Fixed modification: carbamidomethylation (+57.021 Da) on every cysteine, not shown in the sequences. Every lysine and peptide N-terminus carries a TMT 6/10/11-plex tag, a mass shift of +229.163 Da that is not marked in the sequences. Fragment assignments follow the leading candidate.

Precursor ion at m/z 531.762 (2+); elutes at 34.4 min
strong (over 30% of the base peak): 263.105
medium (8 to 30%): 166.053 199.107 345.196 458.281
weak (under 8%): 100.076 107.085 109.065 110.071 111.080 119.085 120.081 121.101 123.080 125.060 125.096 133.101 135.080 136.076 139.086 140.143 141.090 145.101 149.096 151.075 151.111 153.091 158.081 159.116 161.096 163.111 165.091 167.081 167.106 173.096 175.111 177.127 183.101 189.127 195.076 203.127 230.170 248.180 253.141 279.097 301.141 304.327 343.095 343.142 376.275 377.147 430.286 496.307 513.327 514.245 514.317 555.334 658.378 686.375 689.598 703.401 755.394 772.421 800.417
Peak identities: 166.053 is y1+, 263.105 is y2+, 377.147 is y3+, 345.196 is b1+, 458.281 is b2+, 555.334 is b3+, 686.375 is b4+, 800.417 is b5+, 199.107 is y2-CH4SO+, 430.286 is a2+, 658.378 is a4+, 772.421 is a5+, 343.142 is PMN internal, 230.170 is intact tag
Hits:
  DIPMNPM(+15.99): very high, 98%
Elemental formula: C42[13C]4H76N9[15N]O14S2
Monoisotopic mass: 1061.5088 Da
Share of listed intensity explained: 64%
Bonds covered: 6 of 6
Protein match: Antithrombin-III (SERPINC1, P01008)
Protein positions: 46-52
Taxon: Homo sapiens

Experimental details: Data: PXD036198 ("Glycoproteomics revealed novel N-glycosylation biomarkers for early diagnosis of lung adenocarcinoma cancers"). Sample source (organism): Homo sapiens. Plasma digested with trypsin, TMT 10plex labelled, high-pH fractionated, HILIC N-glycopeptide enrichment, PNGase F deglycosylation, C18 desalting; nanoLC-MS/MS on Q Exactive HF-X, data-dependent HCD top 20. Sample conditions: material: blood plasma; extract: HILIC-enriched N-glycopeptides, deglycosylated with PNGase F; mixed groups: stage I lung adenocarcinoma and healthy controls. Peptides were produced with trypsin as the protease. Fragmentation used: HCD.